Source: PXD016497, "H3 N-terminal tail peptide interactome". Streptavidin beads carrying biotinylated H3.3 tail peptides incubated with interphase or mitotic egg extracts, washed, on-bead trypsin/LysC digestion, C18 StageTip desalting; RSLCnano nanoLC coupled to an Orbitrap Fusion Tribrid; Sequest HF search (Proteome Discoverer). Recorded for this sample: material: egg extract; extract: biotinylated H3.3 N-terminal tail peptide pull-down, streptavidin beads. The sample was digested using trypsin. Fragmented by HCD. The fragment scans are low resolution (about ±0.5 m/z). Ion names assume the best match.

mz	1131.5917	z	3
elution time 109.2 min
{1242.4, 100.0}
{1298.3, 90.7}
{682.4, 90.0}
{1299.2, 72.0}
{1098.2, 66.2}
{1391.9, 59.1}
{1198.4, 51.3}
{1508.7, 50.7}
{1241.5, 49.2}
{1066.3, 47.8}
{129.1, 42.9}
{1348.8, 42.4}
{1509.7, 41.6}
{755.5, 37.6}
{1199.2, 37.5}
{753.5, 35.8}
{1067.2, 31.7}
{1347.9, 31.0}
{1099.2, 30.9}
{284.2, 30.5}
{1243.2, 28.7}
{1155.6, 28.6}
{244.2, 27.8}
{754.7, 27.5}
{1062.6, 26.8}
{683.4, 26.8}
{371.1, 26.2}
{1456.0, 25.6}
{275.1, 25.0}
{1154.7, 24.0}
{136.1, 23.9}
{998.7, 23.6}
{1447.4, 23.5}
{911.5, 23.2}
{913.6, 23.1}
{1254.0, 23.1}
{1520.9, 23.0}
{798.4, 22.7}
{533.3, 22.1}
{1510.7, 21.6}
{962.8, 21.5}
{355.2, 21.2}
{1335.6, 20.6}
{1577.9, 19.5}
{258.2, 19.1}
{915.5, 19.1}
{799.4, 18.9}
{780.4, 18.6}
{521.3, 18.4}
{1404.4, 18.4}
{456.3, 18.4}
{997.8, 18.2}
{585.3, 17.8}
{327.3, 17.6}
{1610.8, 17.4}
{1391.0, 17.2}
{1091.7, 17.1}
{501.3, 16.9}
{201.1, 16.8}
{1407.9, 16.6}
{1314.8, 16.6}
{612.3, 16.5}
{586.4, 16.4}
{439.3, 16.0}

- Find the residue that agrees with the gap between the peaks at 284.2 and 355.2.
  For a gap of 71.0, the match is alanine (A), with residue mass 71.0.

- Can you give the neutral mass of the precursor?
  The expression (m/z − 1.00728) × 3 evaluates to 3391.753 Da.

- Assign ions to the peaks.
  129.1 -> y1-H2O | 275.1 -> y3 | 284.2 -> b3 | 327.3 -> a4 | 355.2 -> b4 | 456.3 -> a5 or b9++ | 521.3 -> y5 | 612.3 -> b6 | 780.4 -> b8-H2O | 798.4 -> b8 | 911.5 -> b9 | 913.6 -> y18++ | 915.5 -> y9 | 962.8 -> y19++ | 998.7 -> y20++ or b10 | 1062.6 -> y21++ | 1098.2 -> y22++ | 1154.7 -> y23++ | 1198.4 -> y24++ | 1241.5 -> y25++ | 1298.3 -> y26++ | 1314.8 -> y13 | 1347.9 -> y27++ | 1391.0 -> y28++ | 1508.7 -> y15 | 1509.7 -> y15 iso1

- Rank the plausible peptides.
  * IGLAEQSVLSSIAQAVCLTPPGRDAPPTVMDAGK 99%

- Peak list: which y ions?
  y3, y5, y9, y13, y15, y18, y19, y21, y22, y23, y24, y25, y26, y27 and y28.